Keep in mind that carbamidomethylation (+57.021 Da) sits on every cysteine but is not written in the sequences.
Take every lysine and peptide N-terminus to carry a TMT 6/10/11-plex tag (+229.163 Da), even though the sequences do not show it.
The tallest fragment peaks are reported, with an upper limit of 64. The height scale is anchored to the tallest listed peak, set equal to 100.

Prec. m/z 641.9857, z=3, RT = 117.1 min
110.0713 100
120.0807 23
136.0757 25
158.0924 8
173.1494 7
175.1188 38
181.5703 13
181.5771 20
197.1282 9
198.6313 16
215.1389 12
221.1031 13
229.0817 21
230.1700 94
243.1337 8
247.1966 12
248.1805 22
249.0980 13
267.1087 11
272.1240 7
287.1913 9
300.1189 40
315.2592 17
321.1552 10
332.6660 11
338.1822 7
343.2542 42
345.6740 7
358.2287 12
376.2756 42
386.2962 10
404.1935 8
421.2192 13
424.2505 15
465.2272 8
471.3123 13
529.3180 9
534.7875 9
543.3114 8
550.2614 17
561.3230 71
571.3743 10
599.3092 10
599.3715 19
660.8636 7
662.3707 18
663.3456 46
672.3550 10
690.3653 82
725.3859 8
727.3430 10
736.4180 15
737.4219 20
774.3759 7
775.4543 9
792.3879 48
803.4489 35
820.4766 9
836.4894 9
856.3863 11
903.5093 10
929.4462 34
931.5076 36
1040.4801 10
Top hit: LW(+31.99)ELQHEIEM(+15.99)YR (highly likely, 90%)
Precursor error: -2.4 ppm | Matched intensity: 65% | Bond coverage: 9 of 11 | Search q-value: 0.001 | From protein: Fatty-acid amide hydrolase 1 (Faah, O08914) | Precursor neutral mass: 1922.935 Da
Interpreted peaks: y1 = 175.12, y2 = 338.18, y5 = 727.34, y6 = 856.39, b1 = 343.25, b2 = 561.32, b3 = 690.37, b4 = 803.45, b5 = 931.51, b6++ = 534.79, b7++ = 599.31, y1-NH3 = 158.09, y2-NH3 = 321.16, y3-CH4SO = 421.22, y4-CH4SO = 550.26, y5-CH4SO = 663.35, y6-CH4SO = 792.39, y7-CH4SO = 929.45, b2-H2O = 543.31, b3-H2O = 672.36, a1 = 315.26, a3 = 662.37, a4 = 775.45, a5 = 903.51, internal EL-CO = 215.14, internal EL = 243.13, internal HE-H2O = 249.10, internal HE = 267.11, immonium H = 110.07, immonium Y = 136.08, intact tag = 230.17

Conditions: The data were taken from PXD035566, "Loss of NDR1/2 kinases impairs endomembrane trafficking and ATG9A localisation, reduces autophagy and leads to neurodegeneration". Sample from Mus musculus. Conditions of this sample: strain: C57BL/6J background; material: hippocampus; time: postnatal day 20; extract: total proteome (phospho-enrichment flow-through), high-pH reversed-phase fraction; tmt mix: 5 control and 5 Ndr1/2 double knockout hippocampi; fraction: high-pH fraction 4. The protein sample was treated with trypsin for digestion. Instrument: Orbitrap Eclipse; fragmentation: HCD.